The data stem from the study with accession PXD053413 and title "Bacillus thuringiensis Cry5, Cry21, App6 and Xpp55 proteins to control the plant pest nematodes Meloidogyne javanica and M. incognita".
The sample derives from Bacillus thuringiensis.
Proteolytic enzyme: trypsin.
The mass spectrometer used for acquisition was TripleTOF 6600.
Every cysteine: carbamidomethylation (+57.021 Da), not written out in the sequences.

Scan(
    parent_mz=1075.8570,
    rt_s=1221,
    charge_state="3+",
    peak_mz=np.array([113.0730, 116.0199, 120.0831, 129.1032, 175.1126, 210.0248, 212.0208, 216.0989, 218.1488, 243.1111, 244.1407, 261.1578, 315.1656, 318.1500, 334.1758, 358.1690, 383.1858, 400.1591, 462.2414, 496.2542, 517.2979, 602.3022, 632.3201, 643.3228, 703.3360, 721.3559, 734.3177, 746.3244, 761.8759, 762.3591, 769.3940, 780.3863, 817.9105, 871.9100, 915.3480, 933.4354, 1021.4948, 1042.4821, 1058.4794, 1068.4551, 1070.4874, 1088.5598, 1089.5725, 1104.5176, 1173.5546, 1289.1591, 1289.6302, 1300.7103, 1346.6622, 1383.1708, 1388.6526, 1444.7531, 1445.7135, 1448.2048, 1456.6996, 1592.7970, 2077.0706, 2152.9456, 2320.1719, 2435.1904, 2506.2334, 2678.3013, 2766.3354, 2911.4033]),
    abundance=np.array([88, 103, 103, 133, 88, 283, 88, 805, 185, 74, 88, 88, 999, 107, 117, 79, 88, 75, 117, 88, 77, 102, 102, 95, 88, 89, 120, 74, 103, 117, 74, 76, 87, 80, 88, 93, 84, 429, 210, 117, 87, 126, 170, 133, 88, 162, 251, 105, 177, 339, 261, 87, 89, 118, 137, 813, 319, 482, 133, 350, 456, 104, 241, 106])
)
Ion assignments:
120.0831 imm F
129.1032 y1-H2O
216.0989 b2
261.1578 y2
315.1656 b3
334.1758 int VFS
358.1690 y3-H2O
462.2414 b4
632.3201 b6-H2O
703.3360 b7-H2O
721.3559 b7
762.3591 y7
1104.5176 y10
1346.6622 b25(2+)
1444.7531 y13
2077.0706 y19
2911.4033 y27
Interpretation: SQVFSTAADNQPAVDIHVLQGERPMSADNK
How sure: 0.90
PTMs: none
Chemical formula: C136H217N41O48S
Calculated mass: 3224.5520 Da
Intensity explained: 32%
Bond coverage: 10 of 29
From protein: Chaperone protein DnaK (dnaK, Q6HDK7)
Stretches of unproven order: S1-Q2, S5-A7, A8-Q11, P12-H17, V18-Q20, G21-R23, P24-M25, S26-D28, N29-K30